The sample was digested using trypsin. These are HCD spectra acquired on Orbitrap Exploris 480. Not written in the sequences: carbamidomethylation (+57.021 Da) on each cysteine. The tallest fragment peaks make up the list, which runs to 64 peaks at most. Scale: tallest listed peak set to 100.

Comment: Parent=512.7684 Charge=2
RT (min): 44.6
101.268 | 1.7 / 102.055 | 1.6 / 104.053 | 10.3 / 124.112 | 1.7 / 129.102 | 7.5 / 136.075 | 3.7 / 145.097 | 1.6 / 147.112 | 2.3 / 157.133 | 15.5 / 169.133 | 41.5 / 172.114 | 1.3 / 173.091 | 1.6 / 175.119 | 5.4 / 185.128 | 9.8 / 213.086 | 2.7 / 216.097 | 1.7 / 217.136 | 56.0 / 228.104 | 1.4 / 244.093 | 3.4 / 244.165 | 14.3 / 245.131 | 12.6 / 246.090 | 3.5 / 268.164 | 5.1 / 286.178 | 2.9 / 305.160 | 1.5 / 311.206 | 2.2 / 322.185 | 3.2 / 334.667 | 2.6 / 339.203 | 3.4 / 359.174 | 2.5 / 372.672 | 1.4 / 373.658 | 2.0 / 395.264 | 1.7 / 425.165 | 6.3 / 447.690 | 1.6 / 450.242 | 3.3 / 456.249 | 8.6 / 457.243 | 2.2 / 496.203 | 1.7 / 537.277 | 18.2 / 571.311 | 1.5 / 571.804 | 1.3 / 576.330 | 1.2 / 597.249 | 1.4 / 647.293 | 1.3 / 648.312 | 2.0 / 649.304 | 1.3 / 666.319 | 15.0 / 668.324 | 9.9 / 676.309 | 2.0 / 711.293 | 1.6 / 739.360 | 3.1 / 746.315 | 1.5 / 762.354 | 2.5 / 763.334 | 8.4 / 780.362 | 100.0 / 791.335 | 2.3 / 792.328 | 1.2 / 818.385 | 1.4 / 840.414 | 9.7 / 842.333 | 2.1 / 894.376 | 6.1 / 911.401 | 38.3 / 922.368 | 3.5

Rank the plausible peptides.
ALTAPDPDPK (confidence 0.99)

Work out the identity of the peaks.
y1 147.112, y2 244.165, y4 456.249, y6 668.324, y6++ 334.667, y7 739.360, y8 840.414, b2 185.128, b3 286.178, y1-H2O 129.102, b3-H2O 268.164, b4-H2O 339.203, a2 157.133
Probably mixed in: IMNESQFR, 2+, precursor 512.75. Ions: y1 175.119, b2 245.131, y2 322.185, b3 359.174, y3 450.242, y4 537.277, y5 666.319, y6 780.362, y7 911.401